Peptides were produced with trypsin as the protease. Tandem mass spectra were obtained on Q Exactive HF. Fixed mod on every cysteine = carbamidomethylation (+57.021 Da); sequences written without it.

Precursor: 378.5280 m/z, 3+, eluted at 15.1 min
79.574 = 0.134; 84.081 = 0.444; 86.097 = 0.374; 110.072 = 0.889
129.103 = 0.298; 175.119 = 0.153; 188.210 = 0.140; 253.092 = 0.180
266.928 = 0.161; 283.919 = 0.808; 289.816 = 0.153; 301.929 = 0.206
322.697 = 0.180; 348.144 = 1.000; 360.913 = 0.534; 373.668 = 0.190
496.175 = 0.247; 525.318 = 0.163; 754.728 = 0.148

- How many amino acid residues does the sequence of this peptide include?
  Peptide length = 9 residues.

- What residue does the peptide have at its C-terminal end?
  It is lysine (K).

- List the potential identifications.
  HDENLHQIK (near certain, 98%)

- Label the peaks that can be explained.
  84.081 Imm-K-NH3 | 86.097 Imm-L/I | 110.072 Imm-H | 129.103 y1-H2O | 253.092 b2 | 373.668 b6(2+) | 496.175 b4 | 525.318 y4

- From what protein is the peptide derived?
  Biotin carboxyl carrier protein of acetyl-CoA carboxylase (BATR1942_10490, A0ABM5LYV8), residues 75 to 83.

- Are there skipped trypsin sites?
  It has none.

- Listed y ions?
  y4.

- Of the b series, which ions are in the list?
  b2, b4 and b6.